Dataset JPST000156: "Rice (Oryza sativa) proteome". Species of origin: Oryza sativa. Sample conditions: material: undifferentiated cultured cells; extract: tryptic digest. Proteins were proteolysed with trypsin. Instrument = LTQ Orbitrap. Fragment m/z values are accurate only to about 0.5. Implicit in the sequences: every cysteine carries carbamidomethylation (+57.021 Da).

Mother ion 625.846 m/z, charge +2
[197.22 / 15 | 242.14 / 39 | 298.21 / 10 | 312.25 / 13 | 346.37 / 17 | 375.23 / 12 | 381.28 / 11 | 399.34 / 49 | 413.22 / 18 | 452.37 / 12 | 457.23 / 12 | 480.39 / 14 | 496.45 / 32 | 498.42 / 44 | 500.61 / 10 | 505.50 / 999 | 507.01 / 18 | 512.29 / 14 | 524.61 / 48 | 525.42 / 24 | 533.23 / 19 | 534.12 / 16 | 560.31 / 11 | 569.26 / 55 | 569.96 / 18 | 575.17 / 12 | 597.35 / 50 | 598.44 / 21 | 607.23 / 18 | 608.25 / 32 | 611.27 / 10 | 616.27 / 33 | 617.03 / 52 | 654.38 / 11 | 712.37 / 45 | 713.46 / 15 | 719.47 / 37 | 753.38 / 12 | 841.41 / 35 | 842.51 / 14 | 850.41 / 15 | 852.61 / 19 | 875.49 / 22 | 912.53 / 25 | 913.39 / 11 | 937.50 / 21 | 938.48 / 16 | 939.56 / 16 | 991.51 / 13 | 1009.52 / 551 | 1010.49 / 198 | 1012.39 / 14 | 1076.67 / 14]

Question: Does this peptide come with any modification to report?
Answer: Modifications to report: none.

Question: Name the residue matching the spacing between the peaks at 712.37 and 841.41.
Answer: The distance between the peaks is 129.04, which fits the residue mass of glutamate (E), 129.04.

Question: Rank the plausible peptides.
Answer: LKPAEDVVSHR
ID confidence: 0.99
Alternative assignments: -

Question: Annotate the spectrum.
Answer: y3 at 399.34 | y4 at 498.42 | y5 at 597.35 | y6 at 712.37 | y7 at 841.41 | y8 at 912.53 | y9 at 1009.52 | y9++ at 505.50 | y10++ at 569.26 | b2 at 242.14 | y9-H2O++ at 496.45 | p-H2O++ at 617.03 | y5 isotope at 598.44 | y6 isotope at 713.46 | y7 isotope at 842.51 | y8 isotope at 913.39 | y9 isotope at 1010.49